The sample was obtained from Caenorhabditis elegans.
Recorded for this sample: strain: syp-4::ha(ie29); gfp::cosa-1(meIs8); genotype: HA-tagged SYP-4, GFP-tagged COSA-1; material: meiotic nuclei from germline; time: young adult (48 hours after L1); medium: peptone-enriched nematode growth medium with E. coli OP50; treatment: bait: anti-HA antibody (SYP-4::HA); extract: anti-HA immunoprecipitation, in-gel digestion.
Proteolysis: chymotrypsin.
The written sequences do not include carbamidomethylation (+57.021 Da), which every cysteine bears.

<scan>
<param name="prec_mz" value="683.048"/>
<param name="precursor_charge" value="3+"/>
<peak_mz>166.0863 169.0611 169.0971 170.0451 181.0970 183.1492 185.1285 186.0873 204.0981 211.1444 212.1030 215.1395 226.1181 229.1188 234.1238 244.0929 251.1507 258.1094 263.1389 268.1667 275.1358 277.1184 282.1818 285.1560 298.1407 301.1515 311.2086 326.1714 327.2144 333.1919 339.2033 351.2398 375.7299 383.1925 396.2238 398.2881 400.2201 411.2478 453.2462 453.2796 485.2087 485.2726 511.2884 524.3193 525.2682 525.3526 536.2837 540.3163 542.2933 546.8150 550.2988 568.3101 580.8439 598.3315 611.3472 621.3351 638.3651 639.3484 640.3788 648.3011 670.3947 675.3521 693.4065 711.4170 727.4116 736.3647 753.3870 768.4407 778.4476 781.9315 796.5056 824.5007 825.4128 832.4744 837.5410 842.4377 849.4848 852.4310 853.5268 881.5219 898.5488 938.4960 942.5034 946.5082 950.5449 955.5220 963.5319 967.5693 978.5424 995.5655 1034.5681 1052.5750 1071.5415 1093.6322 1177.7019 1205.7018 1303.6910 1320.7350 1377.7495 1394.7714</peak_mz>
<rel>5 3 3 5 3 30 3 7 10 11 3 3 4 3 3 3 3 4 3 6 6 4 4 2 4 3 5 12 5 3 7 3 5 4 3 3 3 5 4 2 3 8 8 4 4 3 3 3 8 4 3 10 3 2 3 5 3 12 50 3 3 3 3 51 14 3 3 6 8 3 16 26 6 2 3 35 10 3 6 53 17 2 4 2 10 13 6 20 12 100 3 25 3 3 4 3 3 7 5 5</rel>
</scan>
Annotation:
mz,ion
204.0981,y2 +NA
275.1358,y3 +A
485.2726,y5 +PI
542.2933,y6 +G
670.3947,y7 +K
727.4116,y8 +G
842.4377,y9 +D
955.5220,y10 +I
1052.5750,y11 +P
327.2144,b3 +LGR
525.3526,b5 +VV
640.3788,b6 +D
711.4170,b7 +A
824.5007,b8 +L
881.5219,b9 +G
995.5655,b10 +N
546.8150,b11²⁺ +P
1205.7018,b12 +I
1320.7350,b13 +D
1377.7495,b14 +G
781.9315,b16²⁺ +KG
186.0873,y2-H2O
258.1094,y3-NH3
525.2682,y6-NH3
825.4128,y9-NH3
938.4960,y10-NH3
1034.5681,y11-H2O
753.3870,y16-NH3²⁺
693.4065,b7-H2O
978.5424,b10-NH3
1303.6910,b13-NH3
796.5056,a8
853.5268,a9
967.5693,a10
1177.7019,a12
183.1492,int. PI-CO
185.1285,int. AL
211.1444,int. PI
212.1030,int. NP
229.1188,int. ID
268.1667,int. GPI
282.1818,int. PIA
285.1560,int. LGN
301.1515,int. DGK
326.1714,int. PID
339.2033,int. GPIA
383.1925,int. PIDG
396.2238,int. PIAN
511.2884,int. PIDGK
568.3101,int. PIDGKG
Interpretation: LGRVVDALGNPIDGKGPIANA
ID confidence: firm
Mods: none | Bonds covered: 15 of 20 | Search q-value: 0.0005 | Organism: Caenorhabditis elegans | Observed mass: 2046.122 Da | Termini: one end was not made by the enzyme | Order not fixed by the main ion series: L1-R3, P17-I18, N20-A21